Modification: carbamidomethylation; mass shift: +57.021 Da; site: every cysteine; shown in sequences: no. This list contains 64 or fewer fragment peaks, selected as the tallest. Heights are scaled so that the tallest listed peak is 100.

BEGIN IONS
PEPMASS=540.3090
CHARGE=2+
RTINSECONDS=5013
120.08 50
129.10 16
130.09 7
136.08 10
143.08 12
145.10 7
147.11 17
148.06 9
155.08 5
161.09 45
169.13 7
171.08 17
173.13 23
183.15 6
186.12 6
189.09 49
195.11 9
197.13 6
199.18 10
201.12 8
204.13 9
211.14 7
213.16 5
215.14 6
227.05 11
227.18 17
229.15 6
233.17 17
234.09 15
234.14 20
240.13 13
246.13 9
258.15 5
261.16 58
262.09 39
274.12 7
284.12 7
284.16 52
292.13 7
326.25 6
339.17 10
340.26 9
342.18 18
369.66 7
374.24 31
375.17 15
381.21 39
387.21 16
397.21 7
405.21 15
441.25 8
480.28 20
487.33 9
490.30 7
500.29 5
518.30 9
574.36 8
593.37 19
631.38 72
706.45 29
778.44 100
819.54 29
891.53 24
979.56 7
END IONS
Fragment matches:
m/z 120.08: imm F
m/z 129.10: y1-18
m/z 130.09: y1-17
m/z 147.11: y1
m/z 161.09: a2
m/z 171.08: b2-18
m/z 173.13: internal-SI-28
m/z 186.12: y2-18
m/z 189.09: b2
m/z 199.18: internal-LI-28
m/z 201.12: internal-SI
m/z 204.13: y2
m/z 227.18: internal-LI
m/z 240.13: internal-GSL-18
m/z 258.15: internal-GSL
m/z 261.16: y3
m/z 284.16: b3-18
m/z 292.13: internal-FGS
m/z 374.24: y4
m/z 381.21: y8-17^2+
m/z 405.21: internal-SIFG
m/z 487.33: y5
m/z 574.36: y6
m/z 631.38: y7
m/z 778.44: y8
m/z 891.53: y9
ID: TSIFGSLIGGK (confidence 80%) or TSIFGSLLGGK (confidence 15%)
Precursor neutral mass: 1078.603 Da

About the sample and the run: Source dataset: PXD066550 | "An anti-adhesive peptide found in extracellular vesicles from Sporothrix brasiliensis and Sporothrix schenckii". Species sampled: Sporothrix sp. Proteins were proteolysed with trypsin. Precursors were fragmented using HCD; instrument: Orbitrap Exploris 480.